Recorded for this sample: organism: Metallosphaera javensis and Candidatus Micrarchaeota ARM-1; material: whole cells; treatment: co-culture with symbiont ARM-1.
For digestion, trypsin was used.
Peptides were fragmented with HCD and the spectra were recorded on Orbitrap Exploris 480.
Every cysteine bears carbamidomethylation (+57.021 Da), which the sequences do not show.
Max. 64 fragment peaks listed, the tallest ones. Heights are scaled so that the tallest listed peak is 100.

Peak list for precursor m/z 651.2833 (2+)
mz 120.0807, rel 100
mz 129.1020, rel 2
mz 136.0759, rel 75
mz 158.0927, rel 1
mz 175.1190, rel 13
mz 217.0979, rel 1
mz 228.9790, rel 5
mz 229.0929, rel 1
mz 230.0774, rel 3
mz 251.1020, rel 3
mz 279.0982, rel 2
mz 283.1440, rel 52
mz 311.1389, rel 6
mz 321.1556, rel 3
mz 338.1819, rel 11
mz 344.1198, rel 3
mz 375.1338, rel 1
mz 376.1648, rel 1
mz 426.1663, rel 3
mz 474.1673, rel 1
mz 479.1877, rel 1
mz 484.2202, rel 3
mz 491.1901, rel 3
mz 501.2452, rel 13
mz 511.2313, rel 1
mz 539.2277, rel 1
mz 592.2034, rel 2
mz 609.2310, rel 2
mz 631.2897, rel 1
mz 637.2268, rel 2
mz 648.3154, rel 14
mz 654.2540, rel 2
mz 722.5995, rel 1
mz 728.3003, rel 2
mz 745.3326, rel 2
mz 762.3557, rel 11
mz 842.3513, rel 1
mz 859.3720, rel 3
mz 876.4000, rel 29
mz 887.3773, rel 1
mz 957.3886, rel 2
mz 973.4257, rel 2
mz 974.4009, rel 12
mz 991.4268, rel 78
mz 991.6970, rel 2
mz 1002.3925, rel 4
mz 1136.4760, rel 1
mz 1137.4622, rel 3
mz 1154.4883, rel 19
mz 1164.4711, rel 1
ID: FYDNNFYYR - 99%
Molecular formula: C63H76N14O17
Backbone bonds with an ion: 8 of 8
Residues the ladder does not order: none
Annotation:
- imm F, 120.0807
- y7, 991.4268
- imm Y, 136.0759
- a2, 283.1440
- y6, 876.4000
- y8, 1154.4883
- y4, 648.3154
- y3, 501.2452
- y1, 175.1190
- y7-NH3, 974.4009
- y5, 762.3557
- y2, 338.1819
- b2, 311.1389
- y2-NH3, 321.1556
- y6-NH3, 859.3720
- y8-NH3, 1137.4622
- b3, 426.1663
- internal DNNF, 491.1901
- y3-NH3, 484.2202
- internal DNN, 344.1198
- internal DN, 230.0774
- internal YD-CO, 251.1020
- internal YD, 279.0982
- b5-NH3, 637.2268
- b5, 654.2540
- y5-NH3, 745.3326
- internal NN, 229.0929
- internal NNFY, 539.2277
- internal NNF, 376.1648
- y8-H2O, 1136.4760
- y4-NH3, 631.2897
- y1-NH3, 158.0927